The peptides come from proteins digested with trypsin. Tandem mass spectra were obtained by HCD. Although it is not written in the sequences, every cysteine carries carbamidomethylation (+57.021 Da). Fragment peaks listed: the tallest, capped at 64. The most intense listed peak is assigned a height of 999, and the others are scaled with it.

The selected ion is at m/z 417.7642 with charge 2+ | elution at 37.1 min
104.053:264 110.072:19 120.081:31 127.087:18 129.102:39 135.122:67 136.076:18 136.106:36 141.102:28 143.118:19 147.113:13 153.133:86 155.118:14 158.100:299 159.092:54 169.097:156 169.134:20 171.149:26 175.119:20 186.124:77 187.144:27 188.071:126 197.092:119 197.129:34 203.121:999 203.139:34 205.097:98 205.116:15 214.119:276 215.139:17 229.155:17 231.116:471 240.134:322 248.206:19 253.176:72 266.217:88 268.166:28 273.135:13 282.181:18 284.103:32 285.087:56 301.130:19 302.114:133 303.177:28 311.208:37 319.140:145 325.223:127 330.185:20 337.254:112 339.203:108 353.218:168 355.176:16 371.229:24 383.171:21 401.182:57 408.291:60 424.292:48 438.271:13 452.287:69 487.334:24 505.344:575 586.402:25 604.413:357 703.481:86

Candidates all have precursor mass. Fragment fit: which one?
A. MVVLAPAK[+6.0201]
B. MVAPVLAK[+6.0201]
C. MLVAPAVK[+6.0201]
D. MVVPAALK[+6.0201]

The answer is D.

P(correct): 0.99
Fragment ions: 104.053 is imm. M, 135.122 is y(1)-H2O, 136.106 is y(1)-NH3, 141.102 is int. PA-CO, 153.133 is y(1), 169.097 is int. PA, 169.134 is int. VP-CO, 197.129 is int. VP, 203.121 is a(2), 231.116 is b(2), 240.134 is int. PAA, 248.206 is y(2)-H2O, 253.176 is y(5)++, 266.217 is y(2), 268.166 is int. VPA, 330.185 is b(3), 337.254 is y(3), 339.203 is int. VPAA, 353.218 is int. PAAL, 408.291 is y(4), 505.344 is y(5), 604.413 is y(6), 703.481 is y(7)